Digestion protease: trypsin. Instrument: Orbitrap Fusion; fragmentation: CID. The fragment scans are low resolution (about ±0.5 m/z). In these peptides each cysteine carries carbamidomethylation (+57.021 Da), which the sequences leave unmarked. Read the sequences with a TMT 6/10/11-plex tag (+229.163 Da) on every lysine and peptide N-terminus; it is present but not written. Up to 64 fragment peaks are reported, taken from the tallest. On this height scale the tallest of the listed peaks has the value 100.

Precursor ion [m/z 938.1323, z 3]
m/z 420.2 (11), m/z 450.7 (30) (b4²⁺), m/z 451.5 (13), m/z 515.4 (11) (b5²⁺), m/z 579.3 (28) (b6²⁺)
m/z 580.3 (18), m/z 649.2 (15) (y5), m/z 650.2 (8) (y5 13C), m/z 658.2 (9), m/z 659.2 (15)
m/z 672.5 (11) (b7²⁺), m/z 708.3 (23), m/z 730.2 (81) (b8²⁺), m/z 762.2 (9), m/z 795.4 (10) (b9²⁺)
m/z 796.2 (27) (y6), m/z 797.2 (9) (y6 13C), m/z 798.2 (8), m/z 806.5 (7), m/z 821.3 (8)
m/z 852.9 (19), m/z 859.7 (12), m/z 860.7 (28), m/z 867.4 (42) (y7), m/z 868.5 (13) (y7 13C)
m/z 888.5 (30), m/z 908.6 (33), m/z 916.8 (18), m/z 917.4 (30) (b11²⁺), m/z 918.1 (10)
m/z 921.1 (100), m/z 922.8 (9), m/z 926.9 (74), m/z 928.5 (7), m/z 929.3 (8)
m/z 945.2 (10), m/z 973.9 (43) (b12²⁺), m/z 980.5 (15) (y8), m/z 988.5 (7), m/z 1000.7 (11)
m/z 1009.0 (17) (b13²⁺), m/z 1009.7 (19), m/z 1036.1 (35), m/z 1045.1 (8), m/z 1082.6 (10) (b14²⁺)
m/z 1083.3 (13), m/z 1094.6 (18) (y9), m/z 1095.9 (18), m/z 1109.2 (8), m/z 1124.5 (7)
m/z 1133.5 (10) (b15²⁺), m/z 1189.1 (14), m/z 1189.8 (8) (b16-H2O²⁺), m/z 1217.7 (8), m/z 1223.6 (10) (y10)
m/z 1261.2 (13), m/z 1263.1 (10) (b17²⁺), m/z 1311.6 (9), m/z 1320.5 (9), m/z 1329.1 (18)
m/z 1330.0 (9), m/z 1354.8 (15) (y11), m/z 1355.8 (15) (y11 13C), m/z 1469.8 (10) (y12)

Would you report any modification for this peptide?
No, none.

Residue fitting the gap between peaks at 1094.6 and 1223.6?
The difference is 129.0, which corresponds to glutamate (E), residue mass 129.0.

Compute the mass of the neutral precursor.
A neutral mass of 2811.375 Da follows from (m/z − 1.00728) × 3.

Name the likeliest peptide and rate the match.
KTPDEQWDMENLAFTMQNR
Probability: 0.99

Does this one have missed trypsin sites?
missed=1; after K1.